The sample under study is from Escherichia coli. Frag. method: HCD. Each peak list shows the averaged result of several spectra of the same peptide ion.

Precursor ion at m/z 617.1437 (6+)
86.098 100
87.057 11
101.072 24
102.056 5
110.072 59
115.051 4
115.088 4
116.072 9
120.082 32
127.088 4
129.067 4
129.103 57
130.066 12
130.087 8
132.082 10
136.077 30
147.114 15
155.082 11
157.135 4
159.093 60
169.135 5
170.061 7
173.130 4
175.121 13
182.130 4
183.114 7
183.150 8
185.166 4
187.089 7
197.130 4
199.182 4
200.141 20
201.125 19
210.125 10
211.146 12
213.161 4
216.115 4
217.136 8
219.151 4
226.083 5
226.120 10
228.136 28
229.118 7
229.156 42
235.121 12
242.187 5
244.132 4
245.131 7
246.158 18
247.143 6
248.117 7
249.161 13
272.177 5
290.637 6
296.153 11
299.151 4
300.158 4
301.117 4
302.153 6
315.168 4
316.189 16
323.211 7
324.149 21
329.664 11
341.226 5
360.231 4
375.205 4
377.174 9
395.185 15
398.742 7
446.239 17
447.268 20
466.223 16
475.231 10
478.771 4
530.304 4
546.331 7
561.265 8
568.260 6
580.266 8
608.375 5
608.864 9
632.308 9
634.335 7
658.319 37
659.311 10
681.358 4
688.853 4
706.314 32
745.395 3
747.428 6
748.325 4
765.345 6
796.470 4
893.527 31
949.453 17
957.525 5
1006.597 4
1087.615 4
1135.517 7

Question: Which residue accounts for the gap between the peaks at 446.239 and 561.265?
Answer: Observed difference: 115.026. Matching residue: aspartate (D). Residue mass: 115.027.

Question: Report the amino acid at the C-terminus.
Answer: Arginine (R)

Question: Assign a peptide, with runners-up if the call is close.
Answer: HWAANQGWDLNKDGQIQFVLLKGEPGHPDAEAR
Reliability: confident

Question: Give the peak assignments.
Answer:
| m/z | ion |
|---|---|
| 86.098 | immonium L/I |
| 87.057 | immonium N |
| 101.072 | immonium Q |
| 102.056 | immonium E |
| 110.072 | immonium H |
| 120.082 | immonium F |
| 127.088 | internal PG-CO |
| 155.082 | internal PG |
| 159.093 | immonium W |
| 175.121 | y1 |
| 185.166 | internal VL-CO |
| 200.141 | internal LN-CO |
| 201.125 | internal DL-CO |
| 213.161 | internal VL |
| 219.151 | internal FV-CO |
| 228.136 | internal LN |
| 229.118 | internal DL |
| 235.121 | internal HP |
| 242.187 | internal LK |
| 244.132 | internal KD |
| 246.158 | y2 |
| 247.143 | internal FV |
| 290.637 | b5²⁺ |
| 296.153 | a2 |
| 301.117 | internal DGQ |
| 315.168 | internal KGE |
| 324.149 | b2 |
| 329.664 | y6²⁺ |
| 360.231 | internal FVL |
| 375.205 | y3 |
| 377.174 | b3-H2O |
| 395.185 | b3 |
| 446.239 | y4 |
| 466.223 | b4 |
| 475.231 | y9²⁺ |
| 561.265 | y5 |
| 568.260 | y11²⁺ |
| 580.266 | b5 |
| 632.308 | y12²⁺ |
| 658.319 | y6 |
| 688.853 | y13²⁺ |
| 745.395 | y14²⁺ |
| 748.325 | b7-NH3 |
| 765.345 | b7 |
| 949.453 | y9 |
| 1135.517 | y11 |

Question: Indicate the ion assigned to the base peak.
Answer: Identity of m/z 86.098: immonium L/I - the immonium ion of leucine or isoleucine.